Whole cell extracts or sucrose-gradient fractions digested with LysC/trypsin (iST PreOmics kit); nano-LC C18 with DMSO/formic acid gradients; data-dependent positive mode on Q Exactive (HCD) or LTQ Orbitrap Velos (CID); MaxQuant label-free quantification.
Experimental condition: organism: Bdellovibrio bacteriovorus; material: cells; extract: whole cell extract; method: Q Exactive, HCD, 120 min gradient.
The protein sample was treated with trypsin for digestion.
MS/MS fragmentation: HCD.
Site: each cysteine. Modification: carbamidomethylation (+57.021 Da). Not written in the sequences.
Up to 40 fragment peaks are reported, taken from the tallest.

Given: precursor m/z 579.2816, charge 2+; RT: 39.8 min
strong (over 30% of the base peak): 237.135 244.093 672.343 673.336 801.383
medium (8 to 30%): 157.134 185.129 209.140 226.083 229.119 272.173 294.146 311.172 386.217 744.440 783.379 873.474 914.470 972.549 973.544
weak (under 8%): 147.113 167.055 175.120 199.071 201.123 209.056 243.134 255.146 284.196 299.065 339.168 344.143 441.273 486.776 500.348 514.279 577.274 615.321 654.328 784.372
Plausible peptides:
* ENLEGTQNPR 99%
Error: +1.2 ppm | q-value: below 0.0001 | Order not shown by the fragments: E1-N2
Peak assignments: 175.120: y1 | 272.173: y2 | 386.217: y3 | 514.279: y4 | 615.321: y5 | 672.343: y6 | 801.383: y7 | 914.470: y8 | 244.093: b2 | 255.146: y2-NH3 | 654.328: y6-H2O | 783.379: y7-H2O | 226.083: b2-H2O | 339.168: b3-H2O | 243.134: internal LE